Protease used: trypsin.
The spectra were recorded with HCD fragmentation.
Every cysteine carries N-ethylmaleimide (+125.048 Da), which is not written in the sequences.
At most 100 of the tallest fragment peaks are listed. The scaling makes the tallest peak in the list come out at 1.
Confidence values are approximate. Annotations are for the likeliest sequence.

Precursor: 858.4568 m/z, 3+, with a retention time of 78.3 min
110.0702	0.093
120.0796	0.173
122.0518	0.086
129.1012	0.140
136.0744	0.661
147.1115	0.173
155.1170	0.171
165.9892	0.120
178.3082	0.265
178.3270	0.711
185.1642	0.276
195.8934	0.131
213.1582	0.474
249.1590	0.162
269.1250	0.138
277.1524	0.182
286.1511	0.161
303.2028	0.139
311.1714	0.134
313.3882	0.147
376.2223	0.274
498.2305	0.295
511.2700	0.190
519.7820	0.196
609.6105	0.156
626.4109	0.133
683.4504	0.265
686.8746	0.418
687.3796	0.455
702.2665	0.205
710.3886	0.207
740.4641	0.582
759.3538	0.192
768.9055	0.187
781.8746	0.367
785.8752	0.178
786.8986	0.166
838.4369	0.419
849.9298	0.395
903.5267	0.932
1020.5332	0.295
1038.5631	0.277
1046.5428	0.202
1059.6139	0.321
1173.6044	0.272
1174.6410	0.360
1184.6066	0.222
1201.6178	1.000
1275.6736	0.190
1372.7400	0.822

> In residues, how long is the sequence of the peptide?
It has 24 residues.

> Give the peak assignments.
147.1115 y1 +K; 303.2028 y3 +GV; 683.4504 y7; 740.4641 y8 +G; 903.5267 y9 +Y; 1059.6139 y11 +GV; 1174.6410 y12 +D; 1275.6736 y13 +T; 1372.7400 y14 +P; 686.8746 y14(2+); 286.1511 b2 +ER; 498.2305 b4 +PN[Deamidated]; 710.3886 b6 +LV; 838.4369 b7 +Q; 1038.5631 b9 +VT; 519.7820 b9(2+); 1201.6178 b10 +Y; 129.1012 y1-H2O; 269.1250 b2-NH3; 1020.5332 b9-H2O; 511.2700 b9-NH3(2+); 1184.6066 b10-NH3; 185.1642 internal LV-CO; 213.1582 internal LV; 136.0744 immonium Y; 687.3796 y14(2+) isotope

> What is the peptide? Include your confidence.
ERPN[Deamidated]LVQVTYPTDGVYGGPLLGVK
Reliability: 95%

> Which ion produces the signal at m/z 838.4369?
The m/z 838.4369 peak is b7, meaning the first 7 residues (ERPNLVQ), charge 1+.

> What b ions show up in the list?
b2, b4, b6, b7, b9 and b10.